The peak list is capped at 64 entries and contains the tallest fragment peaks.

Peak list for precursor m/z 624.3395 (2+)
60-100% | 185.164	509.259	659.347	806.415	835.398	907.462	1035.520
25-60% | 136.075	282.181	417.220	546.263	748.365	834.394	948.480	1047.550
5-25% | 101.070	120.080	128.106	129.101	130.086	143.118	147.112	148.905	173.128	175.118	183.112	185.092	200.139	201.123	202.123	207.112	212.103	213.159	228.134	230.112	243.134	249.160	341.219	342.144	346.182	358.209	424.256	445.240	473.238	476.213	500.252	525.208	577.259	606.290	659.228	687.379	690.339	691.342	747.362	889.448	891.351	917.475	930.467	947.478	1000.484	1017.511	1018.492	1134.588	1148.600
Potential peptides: {"LVQTFLEANGR": 0.99}
Formula: C55H90N16O17; Theoretical neutral mass: 1246.6670 Da; Mass error: -2.0 ppm; Bond coverage: 9 of 10; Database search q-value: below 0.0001; Order taken from the database: N9-G10
Marked peaks: {"immonium Q": 101.070, "immonium F": 120.080, "y1": 175.118, "a2": 185.164, "internal VQ-CO": 200.139, "internal QT-H2O": 212.103, "b2": 213.159, "internal VQ": 228.134, "internal QT": 230.112, "internal LE": 243.134, "b3": 341.219, "y3": 346.182, "y4": 417.220, "b4-H2O": 424.256, "y9-H2O^2": 509.259, "y5": 546.263, "y6": 659.347, "y7": 806.415, "y8-H2O": 889.448, "y8": 907.462, "y9-H2O": 1017.511, "y9-NH3": 1018.492, "y9": 1035.520, "y10": 1134.588}
Another precursor seems to contribute: VTVISGLTGEDR, 2+, precursor 623.84. Ions: b2 201.123, y4 476.213, y5 577.259, y6 690.339, y7 747.362, y8 834.394, y9 947.478

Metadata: Sampled organism(s): Lathyrus oleraceus. Protease: trypsin. For these measurements the instrument was Orbitrap Eclipse.